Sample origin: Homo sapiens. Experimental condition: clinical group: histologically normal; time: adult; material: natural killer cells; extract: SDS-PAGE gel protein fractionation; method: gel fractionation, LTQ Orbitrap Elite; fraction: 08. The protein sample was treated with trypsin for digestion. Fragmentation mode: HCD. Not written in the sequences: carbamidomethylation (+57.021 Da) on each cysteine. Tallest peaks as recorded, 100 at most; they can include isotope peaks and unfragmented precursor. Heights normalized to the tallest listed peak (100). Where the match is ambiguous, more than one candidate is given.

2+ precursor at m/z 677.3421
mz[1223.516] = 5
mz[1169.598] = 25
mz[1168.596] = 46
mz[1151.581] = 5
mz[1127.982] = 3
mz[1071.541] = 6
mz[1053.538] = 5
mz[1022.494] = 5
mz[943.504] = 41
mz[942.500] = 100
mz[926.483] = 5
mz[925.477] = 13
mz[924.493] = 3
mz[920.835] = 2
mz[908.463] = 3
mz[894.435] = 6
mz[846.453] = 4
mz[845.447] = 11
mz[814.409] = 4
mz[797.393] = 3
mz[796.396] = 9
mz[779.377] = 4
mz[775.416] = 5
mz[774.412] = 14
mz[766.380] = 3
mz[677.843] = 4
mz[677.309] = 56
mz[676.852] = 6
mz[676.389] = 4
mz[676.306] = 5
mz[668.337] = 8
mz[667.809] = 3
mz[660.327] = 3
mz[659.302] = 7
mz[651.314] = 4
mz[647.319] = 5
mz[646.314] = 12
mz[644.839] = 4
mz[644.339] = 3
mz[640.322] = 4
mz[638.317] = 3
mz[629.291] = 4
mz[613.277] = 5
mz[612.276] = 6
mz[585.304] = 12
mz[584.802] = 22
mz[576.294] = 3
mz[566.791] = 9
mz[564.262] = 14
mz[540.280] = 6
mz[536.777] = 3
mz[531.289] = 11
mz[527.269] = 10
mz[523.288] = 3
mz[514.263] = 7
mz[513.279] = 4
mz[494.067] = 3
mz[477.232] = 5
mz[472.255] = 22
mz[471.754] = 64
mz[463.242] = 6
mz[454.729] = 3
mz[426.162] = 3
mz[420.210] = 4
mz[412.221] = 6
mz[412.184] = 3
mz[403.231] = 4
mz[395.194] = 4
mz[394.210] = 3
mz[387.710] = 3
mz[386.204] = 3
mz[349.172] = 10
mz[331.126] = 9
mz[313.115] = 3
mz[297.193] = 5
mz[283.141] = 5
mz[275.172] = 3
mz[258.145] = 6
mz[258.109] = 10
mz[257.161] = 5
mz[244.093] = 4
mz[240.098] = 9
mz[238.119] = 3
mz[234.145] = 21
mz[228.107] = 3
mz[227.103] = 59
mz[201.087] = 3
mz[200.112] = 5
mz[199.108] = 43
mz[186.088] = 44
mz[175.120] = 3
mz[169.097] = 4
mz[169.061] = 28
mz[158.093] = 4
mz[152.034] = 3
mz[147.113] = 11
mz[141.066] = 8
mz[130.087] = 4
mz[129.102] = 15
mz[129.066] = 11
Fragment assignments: 147.113 (y1 +K); 275.172 (y2 +Q); 403.231 (y3 +Q); 531.289 (y4 +Q); 646.314 (y5 +D); 774.412 (y6 +K); 387.710 (y6^2); 845.447 (y7 +A); 942.500 (y8 +P); 471.754 (y8^2); 1071.541 (y9 +E); 1168.596 (y10 +P); 584.802 (y10^2); 186.088 (b2 +GQ); 283.141 (b3 +P); 412.184 (b4 +E); 129.102 (y1-H2O); 130.087 (y1-NH3); 257.161 (y2-H2O); 258.145 (y2-NH3); 386.204 (y3-NH3); 513.279 (y4-H2O); 514.263 (y4-NH3); 629.291 (y5-NH3); 924.493 (y8-H2O); 925.477 (y8-NH3); 463.242 (y8-NH3^2); 1053.538 (y9-H2O); 527.269 (y9-H2O^2); 576.294 (y10-NH3^2); 640.322 (y11-NH3^2); 169.061 (b2-NH3); 158.093 (a2); 668.337 (precursor-H2O^2); 169.097 (internal PA); 199.108 (internal PE-CO); 227.103 (internal PE); 244.093 (internal DQ); 297.193 (internal PAK); 395.194 (internal PEPA); 412.221 (internal PAKD); 523.288 (internal PEPAK); 540.280 (internal PAKDQ); 638.317 (internal PEPAKD); 200.112 (internal PE-CO 13C); 228.107 (internal PE 13C); 472.255 (y8^2 13C); 585.304 (y10^2 13C); 647.319 (y5 13C); 775.416 (y6 13C); 846.453 (y7 13C); 926.483 (y8-NH3 13C); 943.504 (y8 13C); 1169.598 (y10 13C)
Suggested sequence: GQPEPAKDQQQK
Match probability: 0.99
Next best: none close
Modified residues: none | Formula: C56H92N18O21 | Mass error: +0.9 ppm | Intensity explained: 72% | Backbone bonds with an ion: 10 of 11 | Protein's organism: Homo sapiens